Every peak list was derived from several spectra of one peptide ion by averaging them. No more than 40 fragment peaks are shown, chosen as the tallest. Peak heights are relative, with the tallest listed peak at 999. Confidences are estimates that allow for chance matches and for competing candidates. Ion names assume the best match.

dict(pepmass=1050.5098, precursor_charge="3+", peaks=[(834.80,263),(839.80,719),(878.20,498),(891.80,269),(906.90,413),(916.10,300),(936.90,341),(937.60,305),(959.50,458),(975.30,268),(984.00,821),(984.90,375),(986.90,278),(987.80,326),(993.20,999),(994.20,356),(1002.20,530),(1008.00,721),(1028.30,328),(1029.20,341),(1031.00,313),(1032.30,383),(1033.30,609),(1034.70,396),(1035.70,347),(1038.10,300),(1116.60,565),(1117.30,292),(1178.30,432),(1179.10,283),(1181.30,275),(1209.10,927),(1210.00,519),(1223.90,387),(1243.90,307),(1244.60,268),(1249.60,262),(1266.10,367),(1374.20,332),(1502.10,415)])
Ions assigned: 936.90 b15^2+; 959.50 y15^2+ or y23^3+; 986.90 y24-H2O^3+; 993.20 y24^3+ or b16^2+; 1116.60 y17^2+; 1209.10 y19^2+; 1249.60 y20-H2O^2+; 1502.10 b24^2+
Top candidate: (+42.01)-MTEDDVGQWQHVFQELIQEVKPWHK, 0.90
Mods: acetylation on the N-terminus
Chemical formula: C143H209N37O42S
Share of listed intensity explained: 25%
Order not shown by the fragments: M1-V6, G7-Q8, W9-E15, L16-H24

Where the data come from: In terms of species, the sample is from Rattus norvegicus. Fragmentation technique: CID. Fragment m/z values are accurate only to about 0.5.